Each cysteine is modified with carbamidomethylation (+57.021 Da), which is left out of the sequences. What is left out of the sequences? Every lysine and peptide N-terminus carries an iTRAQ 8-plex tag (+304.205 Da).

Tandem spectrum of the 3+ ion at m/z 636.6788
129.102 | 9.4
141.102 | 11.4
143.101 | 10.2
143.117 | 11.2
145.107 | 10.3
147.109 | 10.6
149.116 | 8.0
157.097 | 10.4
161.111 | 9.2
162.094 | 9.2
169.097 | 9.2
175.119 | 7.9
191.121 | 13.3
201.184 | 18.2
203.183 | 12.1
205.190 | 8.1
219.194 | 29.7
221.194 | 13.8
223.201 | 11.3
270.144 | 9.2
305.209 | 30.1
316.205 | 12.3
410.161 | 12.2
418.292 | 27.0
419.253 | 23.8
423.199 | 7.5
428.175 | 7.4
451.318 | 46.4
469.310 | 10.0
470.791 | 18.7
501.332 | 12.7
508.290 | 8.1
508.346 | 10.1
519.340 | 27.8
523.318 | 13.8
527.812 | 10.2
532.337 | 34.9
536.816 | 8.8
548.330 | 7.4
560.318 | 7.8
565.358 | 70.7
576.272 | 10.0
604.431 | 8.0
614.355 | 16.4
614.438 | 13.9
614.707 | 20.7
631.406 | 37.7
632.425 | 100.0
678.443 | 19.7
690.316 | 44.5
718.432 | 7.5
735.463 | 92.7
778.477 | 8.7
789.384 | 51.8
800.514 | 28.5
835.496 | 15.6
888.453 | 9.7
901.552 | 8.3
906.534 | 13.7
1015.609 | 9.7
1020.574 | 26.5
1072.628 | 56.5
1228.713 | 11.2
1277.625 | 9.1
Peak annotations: 175.12 = y1 +R; 576.27 = y5; 690.32 = y6 +N; 789.38 = y7 +V; 888.45 = y8 +V; 1277.63 = y12; 419.25 = b1 +N; 532.34 = b2 +I; 631.41 = b3 +V; 778.48 = b4 +F; 835.50 = b5 +G; 906.53 = b6 +A; 1020.57 = b7 +N
Proposed peptides:
- NIVFGANVVNAENSR 99%
Formula: C75[13C]7H134N25[15N]O26
Monoisotopic mass: 1907.0168 Da
Precursor mass error: -1.2 ppm
Explained intensity: 23%
Cleavages seen: 11 of 14
Protein match: Uncharacterized protein (PTTT1_LOCUS45374, A0A8J9X8X9)
Taxon: Phaeodactylum tricornutum
Precursor neutral mass: 1907.015 Da
Residues the ladder does not order: A11-S14

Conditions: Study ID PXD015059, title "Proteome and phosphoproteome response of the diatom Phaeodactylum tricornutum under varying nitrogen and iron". The sample comes from Phaeodactylum tricornutum. Conditions of this sample: material: cells. Digestion was done with trypsin. MS instrument: LTQ Orbitrap Velos.